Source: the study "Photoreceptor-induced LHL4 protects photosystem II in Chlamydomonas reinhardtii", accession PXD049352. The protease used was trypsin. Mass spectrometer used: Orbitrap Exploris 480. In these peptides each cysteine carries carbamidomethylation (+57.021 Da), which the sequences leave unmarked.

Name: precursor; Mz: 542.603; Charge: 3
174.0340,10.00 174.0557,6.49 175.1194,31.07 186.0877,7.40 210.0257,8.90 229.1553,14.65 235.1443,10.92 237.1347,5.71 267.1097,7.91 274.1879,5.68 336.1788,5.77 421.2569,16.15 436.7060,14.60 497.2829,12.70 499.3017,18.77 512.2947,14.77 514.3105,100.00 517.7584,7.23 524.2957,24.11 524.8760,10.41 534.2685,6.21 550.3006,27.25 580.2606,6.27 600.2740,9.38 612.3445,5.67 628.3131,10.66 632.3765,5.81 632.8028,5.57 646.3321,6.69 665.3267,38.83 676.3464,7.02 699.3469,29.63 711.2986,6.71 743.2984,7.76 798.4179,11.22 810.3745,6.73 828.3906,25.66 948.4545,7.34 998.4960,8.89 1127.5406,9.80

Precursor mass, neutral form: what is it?
1624.787 Da, where the mass equals 3 times (m/z − 1.00728).

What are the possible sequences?
VYVHEAVYDEFVR
Estimated probability: 99%

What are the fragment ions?
175.1194 y1
235.1443 a2
237.1347 internal VH
267.1097 internal HE
274.1879 y2
421.2569 y3
550.3006 y4
628.3131 b5
632.8028 y10++
665.3267 y5
699.3469 b6
798.4179 b7
810.3745 y6-H2O
828.3906 y6
998.4960 y8
1127.5406 y9